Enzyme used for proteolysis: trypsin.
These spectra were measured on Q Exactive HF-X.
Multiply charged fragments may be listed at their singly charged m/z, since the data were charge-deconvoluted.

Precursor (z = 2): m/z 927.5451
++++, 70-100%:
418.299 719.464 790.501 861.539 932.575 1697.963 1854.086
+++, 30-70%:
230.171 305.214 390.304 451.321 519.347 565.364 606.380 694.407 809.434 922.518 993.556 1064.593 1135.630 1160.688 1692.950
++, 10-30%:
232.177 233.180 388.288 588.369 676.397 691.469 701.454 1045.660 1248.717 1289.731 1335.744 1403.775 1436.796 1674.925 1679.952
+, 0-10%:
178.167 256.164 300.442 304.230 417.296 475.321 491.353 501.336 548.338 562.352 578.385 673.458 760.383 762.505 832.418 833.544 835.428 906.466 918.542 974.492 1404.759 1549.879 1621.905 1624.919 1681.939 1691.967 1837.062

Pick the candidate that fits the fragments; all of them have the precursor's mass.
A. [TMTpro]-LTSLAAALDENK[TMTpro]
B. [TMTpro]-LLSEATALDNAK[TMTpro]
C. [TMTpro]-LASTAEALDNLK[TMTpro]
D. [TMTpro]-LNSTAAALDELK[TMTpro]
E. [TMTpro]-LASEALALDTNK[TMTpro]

[TMTpro]-LTSLAAALDENK[TMTpro], option A.

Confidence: confident, 99%
Peak labels: 256.164 [internal LAA], 305.214 [cleaved tag], 390.304 [a1], 418.299 [b1], 451.321 [y1], 491.353 [a2], 501.336 [b2-H2O], 519.347 [b2], 548.338 [y2-NH3], 565.364 [y2], 578.385 [a3], 588.369 [b3-H2O], 606.380 [b3], 676.397 [y3-H2O], 691.469 [a4], 694.407 [y3], 701.454 [b4-H2O], 719.464 [b4], 762.505 [a5], 790.501 [b5], 809.434 [y4], 833.544 [a6], 861.539 [b6], 918.542 [p-H2O 2+], 922.518 [y5], 932.575 [b7], 993.556 [y6], 1045.660 [b8], 1064.593 [y7], 1135.630 [y8], 1160.688 [b9], 1248.717 [y9], 1289.731 [b10], 1335.744 [y10], 1403.775 [b11], 1436.796 [y11], 1854.086 [p]